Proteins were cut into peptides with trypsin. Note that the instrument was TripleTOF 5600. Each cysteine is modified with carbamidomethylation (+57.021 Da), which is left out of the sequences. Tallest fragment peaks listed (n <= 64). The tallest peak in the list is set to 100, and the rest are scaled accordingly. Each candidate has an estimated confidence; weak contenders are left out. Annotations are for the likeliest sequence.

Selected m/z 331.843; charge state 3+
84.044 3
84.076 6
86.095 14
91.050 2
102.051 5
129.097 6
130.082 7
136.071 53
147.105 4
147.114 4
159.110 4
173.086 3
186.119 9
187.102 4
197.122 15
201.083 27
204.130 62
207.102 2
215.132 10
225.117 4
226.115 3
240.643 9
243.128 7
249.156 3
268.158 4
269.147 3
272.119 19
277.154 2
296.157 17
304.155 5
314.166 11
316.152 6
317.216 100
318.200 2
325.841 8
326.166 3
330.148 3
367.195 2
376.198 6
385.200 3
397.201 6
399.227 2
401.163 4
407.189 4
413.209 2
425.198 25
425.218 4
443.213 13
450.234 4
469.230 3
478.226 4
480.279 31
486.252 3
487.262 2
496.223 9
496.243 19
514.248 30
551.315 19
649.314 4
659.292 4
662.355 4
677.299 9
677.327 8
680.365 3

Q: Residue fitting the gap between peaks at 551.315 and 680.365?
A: Here the gap is 129.050, a match for glutamate (E) with its residue mass of 129.043.

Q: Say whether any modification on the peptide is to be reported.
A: No.

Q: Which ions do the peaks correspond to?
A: 147.11 = y(1); 204.13 = y(2); 317.22 = y(3); 159.11 = y(3)++; 480.28 = y(4); 240.64 = y(4)++; 551.32 = y(5); 680.37 = y(6); 376.20 = y(7)++; 243.13 = b(2); 314.17 = b(3); 443.21 = b(4); 514.25 = b(5); 677.33 = b(6); 662.36 = y(6)-H2O; 367.20 = y(7)-H2O++; 296.16 = b(3)-H2O; 425.20 = b(4)-H2O; 496.24 = b(5)-H2O; 659.29 = b(6)-H2O; 486.25 = a(5); 649.31 = a(6); 325.84 = prec-H2O+++; 326.17 = prec-NH3+++; 249.16 = int(YL-CO); 277.15 = int(YL); 84.04 = Imm-E-H2O; 86.10 = Imm-L/I

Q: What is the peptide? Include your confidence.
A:
* EIAEAYLGK, probability 99%

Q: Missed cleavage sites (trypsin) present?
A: No missed cleavages.

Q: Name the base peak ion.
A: The peak at m/z 317.216 belongs to y(3), i.e. the last 3 residues (LGK), charge 1+.

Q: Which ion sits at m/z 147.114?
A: The m/z 147.114 peak is y(1), meaning the last residue (K), charge 1+.